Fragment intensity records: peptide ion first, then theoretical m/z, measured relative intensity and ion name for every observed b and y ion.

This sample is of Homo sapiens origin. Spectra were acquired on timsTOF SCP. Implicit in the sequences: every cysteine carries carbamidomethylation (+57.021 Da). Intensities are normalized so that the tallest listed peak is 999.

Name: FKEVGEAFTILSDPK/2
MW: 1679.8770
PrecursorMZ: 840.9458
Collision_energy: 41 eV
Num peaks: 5
405.2133 999 b3
672.3926 471 y6
908.4512 528 b8
920.5088 538 y8
1177.6100 365 y11

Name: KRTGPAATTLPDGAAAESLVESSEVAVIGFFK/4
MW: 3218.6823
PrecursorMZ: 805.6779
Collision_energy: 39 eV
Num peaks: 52
285.2033 82 b2
294.1812 219 y2
386.2510 221 b3
392.2272 247 b8^2+
440.7682 369 y8^2+
441.2496 230 y3
442.7511 400 b9^2+
443.2725 115 b4
498.2711 959 y4
499.2931 632 b10^2+
547.8195 214 b11^2+
592.3215 162 y11^2+
605.3329 268 b12^2+
611.3552 604 y5
611.3624 132 b6
633.8437 216 b13^2+
656.8428 268 y12^2+
669.3622 367 b14^2+
682.3995 169 b7
704.8808 169 b15^2+
706.3770 120 y13^2+
710.4236 364 y6
740.3994 571 b16^2+
762.9191 183 y14^2+
781.4607 761 y7
783.4471 458 b8
804.9207 574 b17^2+
806.4351 165 y15^2+
848.4366 999 b18^2+
870.9564 245 y16^2+
880.5291 381 y8
884.4949 160 b9
904.9787 733 b19^2+
906.4749 404 y17^2+
954.5129 324 b20^2+
997.5789 299 b10
1006.0228 256 y20^2+
1009.5717 259 y9
1019.0342 242 b21^2+
1062.5502 226 b22^2+
1063.5363 176 y21^2+
1096.6038 207 y10
1106.0662 395 b23^2+
1170.5875 296 b24^2+
1183.6357 209 y11
1209.6586 94 b12
1220.1217 115 b25^2+
1255.6403 214 b26^2+
1305.1709 202 y26^2+
1305.1744 45 b27^2+
1312.6783 85 y12
1337.7172 207 b14

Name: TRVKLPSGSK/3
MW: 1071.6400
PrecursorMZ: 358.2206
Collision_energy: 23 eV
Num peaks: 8
258.1561 869 b2
299.7054 934 b5^2+
357.2245 840 b3
378.1983 65 y4
475.2511 622 y5
485.3195 999 b4
486.3035 702 y9^2+
598.4035 528 b5

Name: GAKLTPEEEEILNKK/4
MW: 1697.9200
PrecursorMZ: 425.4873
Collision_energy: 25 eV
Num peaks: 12
370.2449 755 b4
389.2507 778 y3
437.2556 557 y7^2+
471.2926 450 b5
502.3347 625 y4
566.2982 846 y9^2+
614.8246 999 y10^2+
615.4188 351 y5
665.3484 618 y11^2+
697.3879 412 b7
744.4614 686 y6
873.5040 701 y7

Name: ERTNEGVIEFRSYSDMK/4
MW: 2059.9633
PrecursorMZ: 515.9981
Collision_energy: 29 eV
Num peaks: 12
278.1533 404 y2
286.1510 496 b2
393.6907 64 b7^2+
480.2122 631 y4
501.2416 999 b4
517.2422 822 y8^2+
581.7635 879 y9^2+
630.2842 397 b5
638.3055 517 y10^2+
687.3057 893 b6
716.3505 446 y12^2+
786.3741 312 b7

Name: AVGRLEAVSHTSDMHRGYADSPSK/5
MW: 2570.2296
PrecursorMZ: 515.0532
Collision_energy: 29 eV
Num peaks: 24
331.1976 327 y3
384.2354 465 b4
418.2296 553 y4
533.2566 169 y5
559.2729 361 y10^2+
604.2937 304 y6
624.7932 500 y11^2+
626.3621 626 b6
662.3362 396 b13^2+
682.3066 396 y12^2+
697.3992 230 b7
725.8226 427 y13^2+
767.3570 188 y7
776.3464 999 y14^2+
796.4676 304 b8
824.3785 123 y8
844.8759 434 y15^2+
883.4996 158 b9
888.3919 415 y16^2+
937.9261 204 y17^2+
973.4447 242 y18^2+
1019.9974 35 b19^2+
1077.5109 258 b20^2+
1248.5790 35 y11

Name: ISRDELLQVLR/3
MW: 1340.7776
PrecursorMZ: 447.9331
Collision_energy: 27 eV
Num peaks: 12
288.2030 531 y2
387.2714 461 y3
414.2347 391 b7^2+
472.2514 349 b4
478.2640 403 b8^2+
515.3300 906 y4
601.2940 999 b5
614.8541 581 y10^2+
628.4141 213 y5
714.3781 546 b6
827.4622 418 b7
870.5407 403 y7

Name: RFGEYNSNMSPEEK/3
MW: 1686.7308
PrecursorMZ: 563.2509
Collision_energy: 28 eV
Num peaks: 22
251.6290 450 y4^2+
276.1554 286 y2
304.1768 341 b2
360.6653 324 y6^2+
361.1983 293 b3
405.1980 235 y3
427.6932 389 b7^2+
461.2028 504 y8^2+
484.7147 324 b8^2+
490.2408 668 b4
502.2508 890 y4
550.2349 119 b9^2+
589.2828 999 y5
593.7509 280 b10^2+
653.3042 535 b5
720.3232 358 y6
767.3471 307 b6
834.3662 300 y7
854.3792 245 b7
921.3982 228 y8
968.4221 426 b8
1186.4946 276 b10

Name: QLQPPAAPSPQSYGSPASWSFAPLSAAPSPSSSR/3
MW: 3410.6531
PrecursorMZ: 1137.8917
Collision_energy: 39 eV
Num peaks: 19
370.2085 666 b3
467.2613 425 b4
533.2678 751 y5
578.8015 999 y12^2+
614.3200 850 y13^2+
635.3511 588 b6
706.3882 574 b7
717.3526 418 y7
788.3897 559 y8
803.4410 397 b8
824.4099 716 y16^2+
859.4268 404 y9
890.4730 298 b9
946.4589 376 y10
951.9709 517 y19^2+
1156.5957 559 y12
1213.0746 64 y24^2+
1227.6328 439 y13
1521.7333 687 y31^2+

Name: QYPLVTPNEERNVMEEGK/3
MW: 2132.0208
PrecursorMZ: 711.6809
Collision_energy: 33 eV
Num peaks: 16
292.1292 446 b2
333.1768 301 y3
389.1819 315 b3
502.2660 363 b4
593.2599 263 y5
601.3344 370 b5
692.3284 297 y6
716.3303 591 y12^2+
766.8541 373 y13^2+
806.3713 187 y7
816.3883 550 y14^2+
872.9304 221 y15^2+
900.9329 297 b15^2+
921.4567 999 y16^2+
1171.5630 35 b10
1431.6533 156 y12

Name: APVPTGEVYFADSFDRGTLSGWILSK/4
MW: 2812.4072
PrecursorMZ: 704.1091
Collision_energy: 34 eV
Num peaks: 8
347.2289 509 y3
652.3301 630 b7
751.3985 554 b8
790.4457 465 y7
876.9494 999 y16^2+
903.5298 490 y8
914.4618 452 b9
950.4836 675 y17^2+

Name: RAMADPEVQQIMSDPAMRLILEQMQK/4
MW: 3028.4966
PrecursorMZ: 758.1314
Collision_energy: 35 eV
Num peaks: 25
321.6550 749 b6^2+
386.1763 828 b7^2+
406.2119 565 y3
430.2231 394 b4
435.7105 979 b8^2+
499.7398 743 b9^2+
534.2704 545 y4
545.2501 795 b5
563.7691 697 b10^2+
620.3112 730 b11^2+
642.3028 572 b6
663.3130 730 y5
729.3474 473 b13^2+
729.4020 657 y12^2+
771.3454 959 b7
776.3971 348 y6
786.9155 697 y13^2+
830.4315 670 y14^2+
870.4138 789 b8
895.9517 999 y15^2+
952.4938 749 y16^2+
998.4724 460 b9
1002.5652 401 y8
1016.5230 624 y17^2+
1080.5524 171 y18^2+

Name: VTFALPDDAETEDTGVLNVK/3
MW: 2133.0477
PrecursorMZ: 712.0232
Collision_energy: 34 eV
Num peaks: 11
360.2242 782 y3
365.7265 999 y7^2+
419.2289 400 b4
473.3082 739 y4
629.3981 591 y6
801.8783 652 y15^2+
845.4727 426 y8
859.4196 182 b8
930.4567 400 b9
967.4731 721 y18^2+
974.5153 930 y9

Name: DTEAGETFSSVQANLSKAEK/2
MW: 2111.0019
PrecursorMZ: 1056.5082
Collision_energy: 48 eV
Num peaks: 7
417.1616 999 b4
474.1831 669 b5
475.2875 230 y4
603.2256 859 b6
675.4036 519 y6
704.2733 819 b7
938.3738 609 b9